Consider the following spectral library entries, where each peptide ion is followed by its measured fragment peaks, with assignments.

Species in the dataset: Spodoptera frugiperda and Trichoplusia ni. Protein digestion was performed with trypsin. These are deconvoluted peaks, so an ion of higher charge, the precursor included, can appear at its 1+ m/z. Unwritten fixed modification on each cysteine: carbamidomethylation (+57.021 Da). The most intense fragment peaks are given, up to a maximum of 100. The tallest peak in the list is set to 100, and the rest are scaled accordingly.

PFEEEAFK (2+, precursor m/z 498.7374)
BEGIN PEAKS
120.081  39 <Imm-F>
122.520  2
129.102  16 <y1-H2O>
130.086  6 <y1-NH3>
130.514  3
136.075  6
138.264  2
143.118  3
147.113  20 <y1>
161.039  3
169.134  3
175.119  18
187.145  6
189.982  3
200.139  5
201.123  3
215.139  4
215.647  6
217.134  44 <a2>
233.165  13
235.108  3
245.128  6 <b2>
294.182  17 <y2>
316.471  3
335.180  3
339.041  3
365.219  15 <y3>
374.173  4 <b3>
391.217  4
432.703  5
472.002  3
494.264  7 <y4>
531.292  4
541.804  5
559.802  5
616.327  5
616.821  23
623.309  12 <y5>
634.832  6
635.341  7
660.342  4
668.347  6
690.360  15
734.339  7 <y6-H2O>
752.347  48 <y6>
781.426  4
874.802  3
899.414  100 <y7>
996.465  31 <prec>
1004.514  19
1214.629  15
1380.730  10
END PEAKS
Probability: 0.99